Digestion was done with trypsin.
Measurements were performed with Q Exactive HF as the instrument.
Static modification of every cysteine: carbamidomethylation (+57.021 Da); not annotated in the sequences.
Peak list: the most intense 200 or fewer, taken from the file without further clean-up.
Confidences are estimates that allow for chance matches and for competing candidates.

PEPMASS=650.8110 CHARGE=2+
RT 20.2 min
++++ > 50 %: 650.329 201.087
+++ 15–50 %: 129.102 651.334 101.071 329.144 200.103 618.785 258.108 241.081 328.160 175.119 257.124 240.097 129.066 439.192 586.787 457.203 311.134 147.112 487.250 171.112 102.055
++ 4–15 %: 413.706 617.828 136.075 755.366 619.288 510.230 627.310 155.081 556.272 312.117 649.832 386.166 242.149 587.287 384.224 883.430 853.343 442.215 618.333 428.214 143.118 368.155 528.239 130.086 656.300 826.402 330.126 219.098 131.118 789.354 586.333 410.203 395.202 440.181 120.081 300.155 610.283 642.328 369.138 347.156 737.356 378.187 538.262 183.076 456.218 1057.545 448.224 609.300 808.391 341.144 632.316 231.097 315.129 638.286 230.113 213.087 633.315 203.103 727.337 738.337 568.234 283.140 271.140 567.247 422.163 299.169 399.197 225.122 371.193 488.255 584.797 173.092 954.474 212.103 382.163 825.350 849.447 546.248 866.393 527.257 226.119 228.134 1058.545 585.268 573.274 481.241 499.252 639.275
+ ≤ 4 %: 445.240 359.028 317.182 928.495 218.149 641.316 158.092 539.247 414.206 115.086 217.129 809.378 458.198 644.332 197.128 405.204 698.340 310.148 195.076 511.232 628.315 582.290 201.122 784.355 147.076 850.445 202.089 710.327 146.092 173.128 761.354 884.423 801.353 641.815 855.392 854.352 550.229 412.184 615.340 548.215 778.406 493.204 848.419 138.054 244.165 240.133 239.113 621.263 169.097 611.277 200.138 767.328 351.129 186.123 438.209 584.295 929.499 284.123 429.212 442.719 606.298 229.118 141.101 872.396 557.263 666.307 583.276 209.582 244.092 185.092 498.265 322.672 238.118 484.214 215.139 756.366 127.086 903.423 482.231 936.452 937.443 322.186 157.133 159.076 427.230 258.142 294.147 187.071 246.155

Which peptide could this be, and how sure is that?
1) QAQEQAAQAEAR (99%)

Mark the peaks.
101.071  a1
102.055  E immonium
158.092  y1-NH3
175.119  y1
183.076  b2-NH3
200.103  b2
246.155  y2
271.140  internal QAA
310.148  b3-H2O
311.134  b3-NH3
328.160  b3
329.144  internal AQE
368.155  internal QEQ-H2O
386.166  internal QEQ
399.197  internal QAAQ
429.212  y4-NH3
439.192  b4-H2O
440.181  b4-NH3
457.203  b4
557.263  y5-NH3
567.247  b5-H2O
568.234  b5-NH3
585.268  b5
586.787  y11^2+
587.287  y11^2+ 13C
638.286  b6-H2O
639.275  b6-NH3
656.300  b6
727.337  b7
855.392  b8

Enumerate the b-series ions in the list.
b2, b3, b4, b5, b6, b7 and b8.

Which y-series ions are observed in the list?
y1, y2 and y11.